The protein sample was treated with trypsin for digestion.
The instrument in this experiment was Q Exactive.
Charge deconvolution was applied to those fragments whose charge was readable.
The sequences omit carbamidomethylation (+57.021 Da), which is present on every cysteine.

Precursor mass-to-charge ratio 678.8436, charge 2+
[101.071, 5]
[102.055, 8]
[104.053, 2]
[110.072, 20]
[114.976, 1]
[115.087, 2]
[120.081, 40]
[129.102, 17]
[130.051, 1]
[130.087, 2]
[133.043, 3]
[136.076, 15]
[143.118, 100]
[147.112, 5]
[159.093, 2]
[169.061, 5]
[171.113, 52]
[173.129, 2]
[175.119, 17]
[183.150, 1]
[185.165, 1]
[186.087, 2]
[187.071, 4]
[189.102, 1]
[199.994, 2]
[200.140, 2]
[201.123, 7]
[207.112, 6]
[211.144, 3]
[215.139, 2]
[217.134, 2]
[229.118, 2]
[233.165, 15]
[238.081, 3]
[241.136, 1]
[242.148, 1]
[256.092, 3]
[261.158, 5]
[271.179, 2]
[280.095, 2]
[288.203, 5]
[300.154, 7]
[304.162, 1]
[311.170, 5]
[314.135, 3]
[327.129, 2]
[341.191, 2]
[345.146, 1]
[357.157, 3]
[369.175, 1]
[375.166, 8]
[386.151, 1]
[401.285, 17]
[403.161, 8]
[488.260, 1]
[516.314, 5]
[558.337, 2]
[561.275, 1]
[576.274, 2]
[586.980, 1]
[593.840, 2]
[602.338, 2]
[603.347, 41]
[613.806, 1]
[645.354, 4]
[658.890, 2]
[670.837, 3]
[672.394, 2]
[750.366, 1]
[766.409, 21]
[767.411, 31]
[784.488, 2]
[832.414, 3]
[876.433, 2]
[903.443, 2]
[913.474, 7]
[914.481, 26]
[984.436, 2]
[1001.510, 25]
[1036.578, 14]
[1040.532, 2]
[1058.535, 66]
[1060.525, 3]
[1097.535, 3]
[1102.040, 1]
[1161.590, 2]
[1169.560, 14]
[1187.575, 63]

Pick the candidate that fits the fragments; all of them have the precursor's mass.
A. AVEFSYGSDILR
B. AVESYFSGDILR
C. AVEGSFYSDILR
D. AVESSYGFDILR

Final answer: C, AVEGSFYSDILR. The b and y ions that match come to 7 for A, 6 for B, 9 for C and 6 for D.

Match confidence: 99%
Peak annotations:
m/z 175.119: y1
m/z 288.203: y2
m/z 401.285: y3
m/z 516.314: y4
m/z 603.347: y5
m/z 766.409: y6
m/z 913.474: y7
m/z 171.113: b2
m/z 300.154: b3
m/z 271.179: y2-NH3
m/z 1169.560: y10-NH3
m/z 143.118: a2
m/z 169.061: internal EG-H2O
m/z 187.071: internal EG
m/z 201.123: internal VE-CO
m/z 229.118: internal VE
m/z 102.055: imm. E
m/z 120.081: imm. F
m/z 136.076: imm. Y